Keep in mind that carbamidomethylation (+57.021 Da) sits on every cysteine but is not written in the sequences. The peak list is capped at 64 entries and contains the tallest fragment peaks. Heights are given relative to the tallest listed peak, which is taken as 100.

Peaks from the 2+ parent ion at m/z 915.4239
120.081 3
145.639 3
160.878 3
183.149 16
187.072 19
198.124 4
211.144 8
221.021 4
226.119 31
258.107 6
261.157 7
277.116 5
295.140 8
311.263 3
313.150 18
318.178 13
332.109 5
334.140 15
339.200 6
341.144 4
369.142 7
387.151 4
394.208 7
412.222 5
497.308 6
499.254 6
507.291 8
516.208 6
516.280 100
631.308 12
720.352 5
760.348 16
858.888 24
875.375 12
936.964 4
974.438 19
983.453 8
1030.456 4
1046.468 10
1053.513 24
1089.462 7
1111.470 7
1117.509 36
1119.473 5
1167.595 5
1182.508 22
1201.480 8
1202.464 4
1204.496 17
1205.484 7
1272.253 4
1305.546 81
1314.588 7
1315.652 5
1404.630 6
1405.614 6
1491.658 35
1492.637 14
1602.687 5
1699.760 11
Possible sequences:
  LPQSVTDDVDEDPTGNK, confident, 99%
Modifications: none
Calculated monoisotopic mass: 1828.8327 Da
Error: +0.3 ppm
Intensity explained: 67%
Cleavages seen: 14 of 16
Peaks accounted for:
183.149,a2+
198.124,int(PQ-CO)
211.144,b2+
226.119,int(PQ)
261.157,y2+
295.140,int(PQS-H2O)
313.150,int(PQS)
318.178,y3+
332.109,int(TDD)
339.200,b3+
412.222,int(PQSV)
499.254,y5-NH3+
507.291,b5-H2O+
516.280,y5+
631.308,y6+
760.348,y7+
858.888,y16++
875.375,y8+
974.438,y9+
1089.462,y10+
1182.508,b11-NH3+
1204.496,y11+
1305.546,y12+
1314.588,b12+
1404.630,y13+
1491.658,y14+
1602.687,y15-NH3+
1699.760,y16-NH3+

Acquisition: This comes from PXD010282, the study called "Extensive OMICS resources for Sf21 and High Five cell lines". Species in the dataset: Spodoptera frugiperda and Trichoplusia ni. Recorded for this sample: strain: High Five; material: cells; extract: tryptic peptides, high pH reversed-phase prefractionated; method: MaxQuant Andromeda peak list, HCD FTMS. The digesting enzyme was trypsin. The peak lists were processed by MaxQuant, which moves fragments of known charge to their 1+ m/z.